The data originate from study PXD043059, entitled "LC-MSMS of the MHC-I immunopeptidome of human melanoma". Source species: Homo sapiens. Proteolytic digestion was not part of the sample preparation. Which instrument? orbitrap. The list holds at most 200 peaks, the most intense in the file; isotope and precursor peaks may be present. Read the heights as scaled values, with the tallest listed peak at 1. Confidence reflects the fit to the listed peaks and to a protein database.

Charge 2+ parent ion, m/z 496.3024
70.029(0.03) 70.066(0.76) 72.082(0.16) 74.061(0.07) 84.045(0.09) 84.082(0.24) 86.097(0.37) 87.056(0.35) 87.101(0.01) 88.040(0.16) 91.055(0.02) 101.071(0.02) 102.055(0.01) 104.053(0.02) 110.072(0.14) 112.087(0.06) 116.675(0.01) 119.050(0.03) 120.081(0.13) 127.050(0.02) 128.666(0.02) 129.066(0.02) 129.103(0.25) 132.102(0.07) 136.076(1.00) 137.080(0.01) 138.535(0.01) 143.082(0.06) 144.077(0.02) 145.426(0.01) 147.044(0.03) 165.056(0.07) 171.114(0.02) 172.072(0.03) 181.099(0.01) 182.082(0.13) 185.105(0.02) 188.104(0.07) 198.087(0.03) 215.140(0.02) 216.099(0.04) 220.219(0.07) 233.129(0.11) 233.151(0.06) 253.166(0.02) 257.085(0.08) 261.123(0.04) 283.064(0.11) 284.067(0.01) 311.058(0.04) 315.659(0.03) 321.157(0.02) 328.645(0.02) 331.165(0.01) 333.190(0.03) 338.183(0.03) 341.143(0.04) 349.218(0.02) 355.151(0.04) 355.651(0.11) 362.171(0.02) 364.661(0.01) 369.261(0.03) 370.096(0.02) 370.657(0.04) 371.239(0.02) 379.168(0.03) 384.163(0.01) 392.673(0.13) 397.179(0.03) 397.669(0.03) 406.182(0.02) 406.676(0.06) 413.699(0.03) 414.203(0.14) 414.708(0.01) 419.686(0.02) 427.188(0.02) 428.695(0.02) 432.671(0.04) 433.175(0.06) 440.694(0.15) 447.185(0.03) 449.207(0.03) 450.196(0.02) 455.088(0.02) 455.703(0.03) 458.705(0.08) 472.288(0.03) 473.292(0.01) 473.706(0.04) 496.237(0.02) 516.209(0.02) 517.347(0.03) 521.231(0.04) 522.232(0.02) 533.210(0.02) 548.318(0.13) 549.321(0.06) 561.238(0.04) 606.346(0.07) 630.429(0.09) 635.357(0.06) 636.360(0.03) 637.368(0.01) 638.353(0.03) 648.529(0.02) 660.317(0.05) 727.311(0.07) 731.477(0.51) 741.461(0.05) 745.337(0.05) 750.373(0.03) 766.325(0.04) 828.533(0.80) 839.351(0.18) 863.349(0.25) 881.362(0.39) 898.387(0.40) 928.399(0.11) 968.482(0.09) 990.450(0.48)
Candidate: YPTIRKTL (confidence 0.98)
Formula: C46H78N12O12
Intensity explained: 39%
Bonds covered: 6 of 7
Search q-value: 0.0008
Protein: Vacuolar protein sorting-associated protein 33A (VPS33A, Q96AX1)
Taxon: Homo sapiens
Observed mass: 990.590 Da
Marked peaks: y1 (132.10), y2 (233.15), y4 (517.35), y5 (630.43), y6 (731.48), y7 (828.53), b2 (261.12), b3 (362.17), y2-H2O (215.14), a2 (233.13), internal TIR (371.24), imm P (70.07), imm T (74.06), imm K-NH3 (84.08), imm L/I (86.10), imm R-NH3 (112.09), imm Y (136.08), imm L/I iso1 (87.10), imm Y iso1 (137.08)